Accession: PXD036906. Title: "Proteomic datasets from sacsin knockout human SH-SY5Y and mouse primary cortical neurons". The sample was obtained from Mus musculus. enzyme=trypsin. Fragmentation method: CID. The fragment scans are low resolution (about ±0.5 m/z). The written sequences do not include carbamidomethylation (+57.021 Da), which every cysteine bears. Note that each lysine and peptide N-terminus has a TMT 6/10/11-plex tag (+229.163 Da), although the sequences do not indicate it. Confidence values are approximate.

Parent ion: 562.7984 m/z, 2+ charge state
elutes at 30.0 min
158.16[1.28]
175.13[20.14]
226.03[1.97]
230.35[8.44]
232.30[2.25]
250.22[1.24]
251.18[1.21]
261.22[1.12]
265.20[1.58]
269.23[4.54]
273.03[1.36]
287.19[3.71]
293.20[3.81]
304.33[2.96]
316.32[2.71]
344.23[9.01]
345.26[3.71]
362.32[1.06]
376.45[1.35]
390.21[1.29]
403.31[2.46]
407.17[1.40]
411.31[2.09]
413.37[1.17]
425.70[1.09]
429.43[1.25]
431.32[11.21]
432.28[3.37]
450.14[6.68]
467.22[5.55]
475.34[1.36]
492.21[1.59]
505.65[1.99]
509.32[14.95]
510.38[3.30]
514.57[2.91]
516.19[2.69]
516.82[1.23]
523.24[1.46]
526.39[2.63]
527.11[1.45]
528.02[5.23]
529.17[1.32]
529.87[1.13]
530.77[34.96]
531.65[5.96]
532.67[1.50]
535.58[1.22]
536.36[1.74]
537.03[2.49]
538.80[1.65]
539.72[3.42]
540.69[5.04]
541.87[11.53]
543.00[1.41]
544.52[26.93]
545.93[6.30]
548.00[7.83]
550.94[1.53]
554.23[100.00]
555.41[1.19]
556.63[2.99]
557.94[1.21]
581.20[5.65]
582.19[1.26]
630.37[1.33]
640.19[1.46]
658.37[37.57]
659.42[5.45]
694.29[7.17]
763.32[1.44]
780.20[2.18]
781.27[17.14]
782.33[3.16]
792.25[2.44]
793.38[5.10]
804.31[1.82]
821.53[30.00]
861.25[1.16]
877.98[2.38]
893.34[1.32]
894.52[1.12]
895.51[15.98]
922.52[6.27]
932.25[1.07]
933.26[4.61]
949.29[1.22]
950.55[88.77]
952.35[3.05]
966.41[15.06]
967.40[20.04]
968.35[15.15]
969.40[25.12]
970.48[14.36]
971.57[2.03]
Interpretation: NSINYER
Probability correct: 99%
Competing matches: -
Modifications: only the fixed ones
Elemental formula: C45[13C]4H78N13[15N]O16
Explained intensity: 56%
Cleavages seen: 6 of 6
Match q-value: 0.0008
Species: Mus musculus
Neutral mass: 1123.582 Da
Fragment matches:
554.23 precursor-H2O++
950.55 b6
658.37 b4
821.53 b5
544.52 b3
175.13 y1
781.27 y6
431.32 b2
344.23 b1
694.29 y5
450.14 y3-NH3
922.52 a6
581.20 y4
467.22 y3
659.42 b4 iso1
287.19 y2-NH3
432.28 b2 iso1
782.33 y6 iso1
304.33 y2
316.32 a1
526.39 b3-H2O
403.31 a2
582.19 y4 iso1